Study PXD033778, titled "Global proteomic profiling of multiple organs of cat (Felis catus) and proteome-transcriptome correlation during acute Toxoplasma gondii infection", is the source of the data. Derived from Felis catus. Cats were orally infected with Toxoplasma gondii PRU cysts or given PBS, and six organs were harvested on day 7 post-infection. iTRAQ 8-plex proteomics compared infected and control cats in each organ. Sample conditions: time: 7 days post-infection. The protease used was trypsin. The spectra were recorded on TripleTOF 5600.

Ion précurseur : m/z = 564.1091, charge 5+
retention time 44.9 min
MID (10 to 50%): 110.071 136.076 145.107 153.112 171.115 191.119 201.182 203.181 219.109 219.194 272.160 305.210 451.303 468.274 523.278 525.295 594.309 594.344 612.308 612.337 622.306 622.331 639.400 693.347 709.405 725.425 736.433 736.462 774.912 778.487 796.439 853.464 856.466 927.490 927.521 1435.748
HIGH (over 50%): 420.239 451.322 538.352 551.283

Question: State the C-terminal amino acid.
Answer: The residue is lysine (K).

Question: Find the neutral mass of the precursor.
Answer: 2815.509 Da; that is (m/z − 1.00728) times 5.

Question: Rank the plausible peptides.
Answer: (+304.21)-DMAAFNDRPIIFALSNPTSK(+304.21)
Confidence: 0.99

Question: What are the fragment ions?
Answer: 420.239 -> b1 | 538.352 -> y2 | 451.322 -> y1 | 551.283 -> b2 | 622.306 -> b3 | 693.347 -> b4 | 1435.748 -> b10 | 523.278 -> a2 | 639.400 -> y3 | 736.462 -> y4 | 272.160 -> internal ALS | 774.912 -> b11^2+

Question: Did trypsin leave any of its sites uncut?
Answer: Zero.

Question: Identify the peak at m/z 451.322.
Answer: The peak at m/z 451.322 comes from y1, that is, the last residue (K), charge 1+.

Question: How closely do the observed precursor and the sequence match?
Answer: Error in ppm: -2.2 (calculated m/z 564.1103).

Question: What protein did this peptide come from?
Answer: Malic enzyme (ME1, A0ABI7X4M8), residues 405 to 424.